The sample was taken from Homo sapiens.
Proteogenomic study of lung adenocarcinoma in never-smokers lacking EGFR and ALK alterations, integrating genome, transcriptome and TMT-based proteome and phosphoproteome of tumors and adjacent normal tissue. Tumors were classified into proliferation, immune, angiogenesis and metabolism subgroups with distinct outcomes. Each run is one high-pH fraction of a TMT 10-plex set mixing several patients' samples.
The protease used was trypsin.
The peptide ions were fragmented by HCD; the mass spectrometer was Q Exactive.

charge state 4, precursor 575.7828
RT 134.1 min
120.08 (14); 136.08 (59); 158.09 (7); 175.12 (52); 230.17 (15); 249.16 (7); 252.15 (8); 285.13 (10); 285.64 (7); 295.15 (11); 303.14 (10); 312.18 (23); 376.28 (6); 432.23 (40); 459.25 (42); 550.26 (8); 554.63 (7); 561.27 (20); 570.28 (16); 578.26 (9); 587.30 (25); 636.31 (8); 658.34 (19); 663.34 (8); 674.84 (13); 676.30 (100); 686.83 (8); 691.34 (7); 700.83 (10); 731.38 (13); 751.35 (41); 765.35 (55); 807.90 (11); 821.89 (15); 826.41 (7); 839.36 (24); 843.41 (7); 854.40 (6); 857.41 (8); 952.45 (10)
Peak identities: imm. F = 120.08; imm. Y = 136.08; y_1-NH3 = 158.09; y_1 = 175.12; cleaved tag = 230.17; internal FH = 285.13; y_4-NH3^2 = 285.64; y_2-NH3 = 295.15; y_2 = 312.18; b_2 = 432.23; y_3 = 459.25; b_3 = 561.27; y_4-NH3 = 570.28; internal YREE = 578.26; y_4 = 587.30; b_8^2 = 636.31; y_5 = 658.34; y_10^2 = 674.84; b_4 = 676.30; b_9^2 = 700.83; y_11^2 = 731.38; b_10^2 = 765.35; b_11^2 = 821.89; b_5 = 839.36; b_12^2 = 857.41; b_6 = 952.45
Leading candidate: (+229.16)-SDEDYLYREELAQFHR
How sure: very high
Modifications: a TMT 6/10/11-plex tag on the N-terminus
Elemental formula: C99[13C]4H151N26[15N]O33
Calculated mass: 2299.1072 Da
Explained intensity: 82%
Protein match: NADPH--cytochrome P450 reductase (POR, P16435)
Residues: 569-584
Protein's organism: Homo sapiens
Observed mass: 2299.102 Da
Residues whose order the peaks leave open: S1-D2, Y7-R8